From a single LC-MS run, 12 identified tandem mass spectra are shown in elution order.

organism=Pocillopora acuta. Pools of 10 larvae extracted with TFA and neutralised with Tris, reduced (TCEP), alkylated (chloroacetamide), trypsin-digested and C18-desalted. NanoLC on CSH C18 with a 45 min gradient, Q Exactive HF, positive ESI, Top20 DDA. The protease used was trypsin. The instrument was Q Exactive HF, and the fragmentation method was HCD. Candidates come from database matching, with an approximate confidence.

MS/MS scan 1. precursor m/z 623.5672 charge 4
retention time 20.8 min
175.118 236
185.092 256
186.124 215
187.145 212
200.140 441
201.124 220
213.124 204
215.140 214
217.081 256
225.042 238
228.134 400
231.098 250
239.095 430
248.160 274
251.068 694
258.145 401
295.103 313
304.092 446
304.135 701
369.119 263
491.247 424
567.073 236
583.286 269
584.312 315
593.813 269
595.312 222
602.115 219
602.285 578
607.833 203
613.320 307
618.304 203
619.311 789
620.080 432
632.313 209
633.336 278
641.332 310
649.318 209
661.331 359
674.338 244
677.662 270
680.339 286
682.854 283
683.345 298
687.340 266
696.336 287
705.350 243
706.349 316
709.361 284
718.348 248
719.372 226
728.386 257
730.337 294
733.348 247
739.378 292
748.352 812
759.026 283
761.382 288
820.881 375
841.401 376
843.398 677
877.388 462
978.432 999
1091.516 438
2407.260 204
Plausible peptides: {"SAVQSVKDENKTILTEEQNETK": "probable"}
Elemental formula: C103H175N29O42 | Monoisotopic mass: 2490.2449 Da | Precursor mass error: -2.1 ppm | Source protein: Annexin (PMEA_00013081, A0AAU9WXR4)
Peak assignments:
- y(2), 248.160
- b(3), 258.145
- y(4), 491.247
- b(11)++, 593.813
- y(5)-NH3, 602.285
- y(5), 619.311
- y(6)-H2O, 730.337
- y(6), 748.352
- y(7), 877.388
- y(8), 978.432
- y(9), 1091.516

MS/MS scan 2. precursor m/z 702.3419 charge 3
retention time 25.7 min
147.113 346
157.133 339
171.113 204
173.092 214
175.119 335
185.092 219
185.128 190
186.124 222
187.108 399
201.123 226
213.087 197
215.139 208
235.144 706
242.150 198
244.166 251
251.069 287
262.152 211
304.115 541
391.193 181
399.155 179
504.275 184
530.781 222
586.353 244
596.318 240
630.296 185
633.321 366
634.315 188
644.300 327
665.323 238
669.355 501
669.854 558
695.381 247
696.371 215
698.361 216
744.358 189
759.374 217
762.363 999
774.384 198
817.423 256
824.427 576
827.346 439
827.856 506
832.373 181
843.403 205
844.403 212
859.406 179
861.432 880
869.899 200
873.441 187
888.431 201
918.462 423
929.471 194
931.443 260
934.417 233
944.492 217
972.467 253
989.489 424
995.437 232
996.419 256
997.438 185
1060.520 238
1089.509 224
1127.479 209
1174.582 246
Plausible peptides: {"LQKEMETANAQVEELESR": "confident"}
Elemental formula: C86H145N25O34S | Monoisotopic mass: 2104.0106 Da | Precursor mass error: -3.2 ppm | Source protein: Myosin motor domain-containing protein (pdam_00005731, A0A3M6UZZ8)
Peak assignments:
- y(1), 175.119
- b(2), 242.150
- y(2), 262.152
- y(3), 391.193
- y(4), 504.275
- y(5), 633.321
- y(12)-NH3++, 665.323
- y(6)-H2O, 744.358
- b(6), 759.374
- y(6), 762.363
- b(7)-NH3, 843.403
- y(7)-NH3, 844.403
- y(7), 861.432
- b(8), 931.443
- y(8)-NH3, 972.467
- y(8), 989.489
- y(9), 1060.520
- y(10), 1174.582

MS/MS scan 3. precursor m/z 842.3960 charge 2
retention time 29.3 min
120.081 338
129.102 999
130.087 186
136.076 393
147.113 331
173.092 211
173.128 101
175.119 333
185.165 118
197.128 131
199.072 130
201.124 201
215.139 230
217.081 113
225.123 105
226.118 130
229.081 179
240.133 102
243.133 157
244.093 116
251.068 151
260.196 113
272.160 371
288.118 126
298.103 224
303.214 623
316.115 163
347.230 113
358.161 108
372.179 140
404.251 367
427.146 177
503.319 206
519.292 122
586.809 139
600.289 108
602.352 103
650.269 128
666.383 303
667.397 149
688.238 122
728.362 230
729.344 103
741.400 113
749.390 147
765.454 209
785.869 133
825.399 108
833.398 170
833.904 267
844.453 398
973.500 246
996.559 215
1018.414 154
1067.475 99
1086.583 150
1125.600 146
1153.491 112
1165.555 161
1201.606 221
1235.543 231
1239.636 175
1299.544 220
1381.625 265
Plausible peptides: {"[+42.0106]-ADSENECKVYVGSLK": "probable"}
Peak assignments:
- y(1)-H2O, 129.102
- y(1)-NH3, 130.087
- imm. Y, 136.076
- y(1), 147.113
- b(2), 229.081
- y(2), 260.196
- a(3), 288.118
- b(3)-H2O, 298.103
- b(3), 316.115
- y(3), 347.230
- y(4), 404.251
- b(4)-H2O, 427.146
- y(5), 503.319
- y(6), 666.383
- b(6), 688.238
- y(13)++, 728.362
- y(7), 765.454
- y(14)++, 785.869
- precursor-H2O++, 833.398
- precursor-H2O++ isotope, 833.904
- y(9), 996.559
- b(9), 1018.414
- y(10), 1125.600
- y(11), 1239.636

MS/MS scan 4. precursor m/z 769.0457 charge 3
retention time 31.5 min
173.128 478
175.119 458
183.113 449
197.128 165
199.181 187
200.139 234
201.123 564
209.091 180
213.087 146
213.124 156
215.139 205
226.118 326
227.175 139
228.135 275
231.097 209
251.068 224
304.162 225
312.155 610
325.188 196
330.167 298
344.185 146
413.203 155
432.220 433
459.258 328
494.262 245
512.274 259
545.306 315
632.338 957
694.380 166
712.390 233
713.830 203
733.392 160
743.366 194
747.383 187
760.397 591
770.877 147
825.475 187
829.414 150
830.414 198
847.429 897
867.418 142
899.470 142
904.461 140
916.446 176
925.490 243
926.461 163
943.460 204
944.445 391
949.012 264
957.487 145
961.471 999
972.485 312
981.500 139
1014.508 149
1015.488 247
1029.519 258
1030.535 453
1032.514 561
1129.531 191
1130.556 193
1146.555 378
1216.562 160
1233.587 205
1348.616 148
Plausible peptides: {"VTELSLSLNDSNANSQSLQER": "confident"}
Elemental formula: C93H157N29O39 | Monoisotopic mass: 2304.1193 Da | Precursor mass error: -1.8 ppm | Source protein: Rootletin-like coiled-coil domain-containing protein (pdam_00009995, A0A3M6V0K0)
Peak assignments:
- a(2), 173.128
- y(1), 175.119
- b(2)-H2O, 183.113
- internal LN-CO, 200.139
- b(2), 201.123
- internal TE-H2O, 213.087
- internal LN, 228.135
- internal TE, 231.097
- y(2), 304.162
- b(3)-H2O, 312.155
- b(3), 330.167
- internal TEL, 344.185
- y(3), 432.220
- b(5)-H2O, 512.274
- y(4), 545.306
- y(5), 632.338
- b(7)-H2O, 712.390
- y(6)-NH3, 743.366
- y(6), 760.397
- b(8)-H2O, 825.475
- y(7)-H2O, 829.414
- y(7), 847.429
- y(8)-H2O, 943.460
- y(8)-NH3, 944.445
- y(8), 961.471
- y(9)-H2O, 1014.508
- y(9)-NH3, 1015.488
- y(9), 1032.514
- y(10)-NH3, 1129.531
- y(10), 1146.555
- y(11)-NH3, 1216.562
- y(11), 1233.587
- y(12), 1348.616

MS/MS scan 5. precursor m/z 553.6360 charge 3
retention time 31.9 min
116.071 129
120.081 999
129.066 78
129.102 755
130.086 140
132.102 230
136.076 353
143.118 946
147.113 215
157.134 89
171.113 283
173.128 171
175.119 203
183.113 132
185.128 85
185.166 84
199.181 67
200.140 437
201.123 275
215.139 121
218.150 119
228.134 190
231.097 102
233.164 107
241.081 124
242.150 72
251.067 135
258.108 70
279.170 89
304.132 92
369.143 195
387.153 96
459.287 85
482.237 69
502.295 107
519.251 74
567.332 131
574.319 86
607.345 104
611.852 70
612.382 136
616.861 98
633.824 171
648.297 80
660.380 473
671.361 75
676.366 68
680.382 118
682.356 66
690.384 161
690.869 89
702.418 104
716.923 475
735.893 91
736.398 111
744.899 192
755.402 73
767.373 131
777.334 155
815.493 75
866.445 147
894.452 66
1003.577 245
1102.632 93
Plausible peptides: {"GLEEQVSTLKDQLAK": "confident"}
Elemental formula: C71H123N19O26 | Monoisotopic mass: 1657.8887 Da | Precursor mass error: -1.5 ppm | Source protein: Rootletin-like coiled-coil domain-containing protein (pdam_00009995, A0A3M6V0K0)
Peak assignments:
- y(1)-H2O, 129.102
- y(1)-NH3, 130.086
- a(2), 143.118
- y(1), 147.113
- b(2), 171.113
- y(2)-H2O, 200.140
- y(2)-NH3, 201.123
- y(2), 218.150
- internal EEQ-H2O, 369.143
- internal EEQ, 387.153
- y(4), 459.287
- y(9)++, 502.295
- y(5), 574.319
- y(11)-NH3++, 607.345
- y(12)-H2O++, 671.361
- y(12)++, 680.382
- y(6), 702.418
- y(13)-H2O++, 735.893
- y(13)-NH3++, 736.398
- y(13)++, 744.899
- y(7), 815.493
- y(9), 1003.577
- y(10), 1102.632

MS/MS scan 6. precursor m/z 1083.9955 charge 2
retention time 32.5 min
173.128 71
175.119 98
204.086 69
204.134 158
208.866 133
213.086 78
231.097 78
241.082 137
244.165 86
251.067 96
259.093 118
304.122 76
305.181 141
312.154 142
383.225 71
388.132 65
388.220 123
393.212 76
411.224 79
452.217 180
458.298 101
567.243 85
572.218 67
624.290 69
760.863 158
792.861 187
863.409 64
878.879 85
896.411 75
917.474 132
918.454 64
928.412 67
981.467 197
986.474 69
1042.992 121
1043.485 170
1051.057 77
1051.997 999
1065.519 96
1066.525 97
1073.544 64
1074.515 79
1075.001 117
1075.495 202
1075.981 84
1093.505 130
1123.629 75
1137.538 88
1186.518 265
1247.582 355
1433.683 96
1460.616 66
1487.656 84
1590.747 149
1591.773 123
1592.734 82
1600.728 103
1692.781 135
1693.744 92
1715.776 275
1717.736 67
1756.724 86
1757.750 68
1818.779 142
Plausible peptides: {"[-17.0265]-QVTVGDCNTERPGFLDM[+15.9949]TGK": "probable"}
Source protein: ACB domain-containing protein (PMEA_00011354, A0AAU9WT36)
Peak assignments:
- y(2), 204.134
- y(3), 305.181
- b(3), 312.154
- a(4), 383.225
- y(4)-CH4SO, 388.220
- b(4)-H2O, 393.212
- b(4), 411.224
- y(4), 452.217
- y(5), 567.243
- y(14)-CH4SO++, 760.863
- y(14)++, 792.861
- y(16)++, 878.879
- y(9)-CH4SO, 917.474
- y(17)++, 928.412
- y(9), 981.467
- precursor-CH4SO++, 1051.997
- b(11), 1186.518
- b(14), 1487.656
- b(15), 1600.728
- b(16), 1715.776

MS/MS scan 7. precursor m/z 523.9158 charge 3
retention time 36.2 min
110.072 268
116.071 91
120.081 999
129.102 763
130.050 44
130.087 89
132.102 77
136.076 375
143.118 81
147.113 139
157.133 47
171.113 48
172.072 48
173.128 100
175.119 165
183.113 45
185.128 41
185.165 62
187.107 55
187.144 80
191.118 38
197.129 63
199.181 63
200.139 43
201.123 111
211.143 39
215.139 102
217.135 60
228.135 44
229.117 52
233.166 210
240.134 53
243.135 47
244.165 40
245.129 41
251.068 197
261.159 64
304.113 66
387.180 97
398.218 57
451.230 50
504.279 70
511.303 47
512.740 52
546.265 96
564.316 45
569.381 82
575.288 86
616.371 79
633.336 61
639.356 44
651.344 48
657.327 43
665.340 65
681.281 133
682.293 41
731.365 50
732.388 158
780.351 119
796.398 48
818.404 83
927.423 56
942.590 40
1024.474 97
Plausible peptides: {"FLGNNPFVYMHCK": "probable"}
Peak assignments:
- imm. H, 110.072
- imm. F, 120.081
- y(1)-H2O, 129.102
- y(1)-NH3, 130.087
- imm. Y, 136.076
- internal LG-CO, 143.118
- y(1), 147.113
- internal LG, 171.113
- internal GN, 172.072
- internal PF-CO, 217.135
- a(2), 233.166
- internal PF, 245.129
- b(2), 261.159
- y(3), 387.180
- y(8)++, 512.740
- b(5), 546.265
- y(5), 681.281
- y(6), 780.351
- y(7), 927.423
- y(8), 1024.474

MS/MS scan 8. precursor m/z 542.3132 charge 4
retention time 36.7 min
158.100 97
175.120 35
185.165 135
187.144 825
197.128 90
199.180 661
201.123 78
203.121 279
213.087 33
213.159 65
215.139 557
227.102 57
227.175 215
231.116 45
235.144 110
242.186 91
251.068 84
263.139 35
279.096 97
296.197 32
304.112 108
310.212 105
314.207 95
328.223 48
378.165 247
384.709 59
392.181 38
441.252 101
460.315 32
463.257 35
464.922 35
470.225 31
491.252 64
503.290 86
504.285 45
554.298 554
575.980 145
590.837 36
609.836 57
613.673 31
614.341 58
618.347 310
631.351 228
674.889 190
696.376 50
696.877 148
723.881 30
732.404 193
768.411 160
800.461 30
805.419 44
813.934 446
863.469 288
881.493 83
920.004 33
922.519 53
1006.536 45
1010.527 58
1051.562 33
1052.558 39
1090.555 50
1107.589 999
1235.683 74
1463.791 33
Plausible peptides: {"LLTLVYDIKPELHQNLRT": "confident"}
Elemental formula: C99H164N26O28 | Monoisotopic mass: 2165.2208 Da | Precursor mass error: +1.3 ppm
Peak assignments:
- internal LV-CO, 185.165
- internal LT-CO, 187.144
- internal LT-H2O, 197.128
- a(2), 199.180
- internal LV, 213.159
- internal LT, 215.139
- internal PE, 227.102
- b(2), 227.175
- internal VY-CO, 235.144
- internal IK, 242.186
- internal VY, 263.139
- internal YD, 279.096
- internal TLV-H2O, 296.197
- b(3)-H2O, 310.212
- internal TLV, 314.207
- b(3), 328.223
- internal VYD, 378.165
- y(6)++, 384.709
- internal YDI, 392.181
- y(7)++, 441.252
- internal LVYD, 491.252
- y(4), 503.290
- y(9)++, 554.298
- y(14)+++, 575.980
- y(10)-NH3++, 609.836
- y(15)+++, 613.673
- y(10)++, 618.347
- y(5), 631.351
- y(11)++, 674.889
- y(12)++, 732.404
- y(6), 768.411
- b(7)-H2O, 800.461
- y(13)-NH3++, 805.419
- y(13)++, 813.934
- y(14)++, 863.469
- y(7), 881.493
- y(15)++, 920.004
- y(9)-NH3, 1090.555
- y(9), 1107.589
- y(10), 1235.683
- y(12), 1463.791

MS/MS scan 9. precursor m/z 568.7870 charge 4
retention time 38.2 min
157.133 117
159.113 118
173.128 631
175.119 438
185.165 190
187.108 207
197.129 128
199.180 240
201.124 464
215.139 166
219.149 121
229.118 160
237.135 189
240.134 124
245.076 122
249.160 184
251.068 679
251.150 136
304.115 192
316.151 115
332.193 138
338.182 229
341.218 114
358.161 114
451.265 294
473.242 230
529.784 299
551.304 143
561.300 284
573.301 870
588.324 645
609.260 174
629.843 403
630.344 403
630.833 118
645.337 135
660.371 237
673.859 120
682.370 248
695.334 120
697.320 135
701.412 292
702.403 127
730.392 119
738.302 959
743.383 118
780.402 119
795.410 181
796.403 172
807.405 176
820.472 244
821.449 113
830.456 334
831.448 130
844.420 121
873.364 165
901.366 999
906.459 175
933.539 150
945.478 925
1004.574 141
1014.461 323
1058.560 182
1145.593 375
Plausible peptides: {"VHEADGEYILSIDELHIYR": "confident"}
Elemental formula: C102H154N26O33 | Monoisotopic mass: 2271.1172 Da | Precursor mass error: +0.8 ppm | Source protein: Uncharacterized protein (PMEA_00028557, A0AAU9VZM7)
Peak assignments:
- internal LS-CO, 173.128
- y(1), 175.119
- internal LS, 201.124
- internal ID, 229.118
- b(2), 237.135
- internal DE, 245.076
- internal LH, 251.150
- internal SID, 316.151
- y(2), 338.182
- internal IDE, 358.161
- y(3), 451.265
- y(7)++, 473.242
- y(8)++, 529.784
- y(9)++, 573.301
- y(4), 588.324
- b(6), 609.260
- y(10)++, 629.843
- y(10)++ isotope, 630.344
- y(5), 701.412
- b(7), 738.302
- y(6), 830.456
- b(8), 901.366
- y(7), 945.478
- b(9), 1014.461
- y(8), 1058.560
- y(9), 1145.593

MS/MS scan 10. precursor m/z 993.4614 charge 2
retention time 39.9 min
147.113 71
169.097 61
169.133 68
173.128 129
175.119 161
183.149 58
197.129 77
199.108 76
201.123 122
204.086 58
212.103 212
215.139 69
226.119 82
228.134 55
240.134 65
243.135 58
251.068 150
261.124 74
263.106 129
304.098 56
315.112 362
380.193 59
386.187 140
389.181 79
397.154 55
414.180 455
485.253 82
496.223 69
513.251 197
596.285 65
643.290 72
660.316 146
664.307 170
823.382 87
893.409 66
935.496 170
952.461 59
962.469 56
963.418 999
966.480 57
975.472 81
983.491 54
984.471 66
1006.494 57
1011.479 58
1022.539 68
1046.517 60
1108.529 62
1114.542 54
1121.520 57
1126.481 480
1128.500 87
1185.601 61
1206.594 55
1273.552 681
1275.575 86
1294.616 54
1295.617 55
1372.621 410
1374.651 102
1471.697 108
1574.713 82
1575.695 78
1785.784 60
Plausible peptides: {"SIPNCVVFYPSDAVSCER": "probable"}
Peak assignments:
- a(2), 173.128
- y(1), 175.119
- b(2), 201.123
- internal PN, 212.103
- internal YP, 261.124
- internal PNC, 315.112
- internal PNCV, 414.180
- internal PNCVV, 513.251
- b(6)-H2O, 596.285
- internal PNCVVF, 660.316
- y(6), 664.307
- y(16)++, 893.409
- y(9), 963.418
- y(10), 1126.481
- y(11), 1273.552
- y(12), 1372.621
- y(13), 1471.697
- y(14), 1574.713
- y(16), 1785.784

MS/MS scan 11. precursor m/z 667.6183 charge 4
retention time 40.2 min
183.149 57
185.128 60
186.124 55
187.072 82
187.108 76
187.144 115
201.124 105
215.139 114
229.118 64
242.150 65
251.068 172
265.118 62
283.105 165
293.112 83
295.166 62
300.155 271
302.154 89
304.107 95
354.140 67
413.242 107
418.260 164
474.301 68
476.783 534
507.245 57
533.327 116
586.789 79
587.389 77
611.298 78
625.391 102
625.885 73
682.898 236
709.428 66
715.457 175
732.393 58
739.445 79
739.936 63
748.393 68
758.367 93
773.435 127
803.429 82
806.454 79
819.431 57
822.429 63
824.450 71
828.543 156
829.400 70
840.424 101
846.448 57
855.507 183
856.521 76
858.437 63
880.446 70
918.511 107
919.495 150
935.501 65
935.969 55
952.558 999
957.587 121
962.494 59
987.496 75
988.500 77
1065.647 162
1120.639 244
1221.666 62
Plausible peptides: {"EGNASGKTLFNALDAILPPERPTKK": "probable"}
Elemental formula: C118H195N33O37 | Monoisotopic mass: 2666.4392 Da | Precursor mass error: +1.8 ppm
Peak assignments:
- internal AL, 185.128
- internal GK, 186.124
- b(2), 187.072
- internal TL-CO, 187.144
- internal LD-CO, 201.124
- internal TL, 215.139
- internal LD, 229.118
- b(3)-H2O, 283.105
- internal ALD, 300.155
- b(4)-H2O, 354.140
- internal LDAI, 413.242
- y(8)++, 476.783
- y(9)++, 533.327
- b(12)-H2O++, 586.789
- y(11)++, 625.391
- y(12)++, 682.898
- b(21)+++, 732.393
- y(13)++, 739.445
- b(9)-H2O, 840.424
- y(7), 855.507
- b(9), 858.437
- y(8), 952.558
- b(10)-H2O, 987.496
- b(10)-H2O isotope, 988.500
- y(9), 1065.647

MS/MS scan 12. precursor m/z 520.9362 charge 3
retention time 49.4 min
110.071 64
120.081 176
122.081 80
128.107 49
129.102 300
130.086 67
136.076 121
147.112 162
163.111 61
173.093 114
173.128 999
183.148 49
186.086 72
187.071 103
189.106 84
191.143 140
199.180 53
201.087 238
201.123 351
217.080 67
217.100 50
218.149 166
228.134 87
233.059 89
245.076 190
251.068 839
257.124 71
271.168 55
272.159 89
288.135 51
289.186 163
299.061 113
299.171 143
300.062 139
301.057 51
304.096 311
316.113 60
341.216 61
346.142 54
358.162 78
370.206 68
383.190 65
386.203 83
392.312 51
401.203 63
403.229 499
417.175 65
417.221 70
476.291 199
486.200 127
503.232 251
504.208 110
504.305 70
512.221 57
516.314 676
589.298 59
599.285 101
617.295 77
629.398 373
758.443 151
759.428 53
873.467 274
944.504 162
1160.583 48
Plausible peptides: {"SIAECLADELINAAK": "probable"}
Source protein: Small ribosomal subunit protein uS7 domain-containing protein (pdam_00010671, A0A3M6T723)
Peak assignments:
- y(1)-H2O, 129.102
- y(1)-NH3, 130.086
- y(1), 147.112
- internal AE-CO, 173.093
- a(2), 173.128
- internal NA, 186.086
- internal AD, 187.071
- internal CL-CO, 189.106
- internal AE, 201.087
- b(2), 201.123
- internal DE-CO, 217.080
- internal CL, 217.100
- y(2), 218.149
- internal IN, 228.134
- internal EC, 233.059
- internal DE, 245.076
- internal NAA, 257.124
- b(3), 272.159
- internal CLA, 288.135
- y(3), 289.186
- internal INA, 299.171
- internal AEC, 304.096
- internal ADE, 316.113
- internal LIN, 341.216
- internal ECL, 346.142
- internal DEL, 358.162
- internal INAA, 370.206
- b(4)-H2O, 383.190
- y(4)-NH3, 386.203
- b(4), 401.203
- y(4), 403.229
- b(5)-H2O, 486.200
- b(5), 504.208
- y(5), 516.314
- a(6), 589.298
- b(6)-H2O, 599.285
- b(6), 617.295
- y(6), 629.398
- y(7), 758.443
- y(8), 873.467
- y(9), 944.504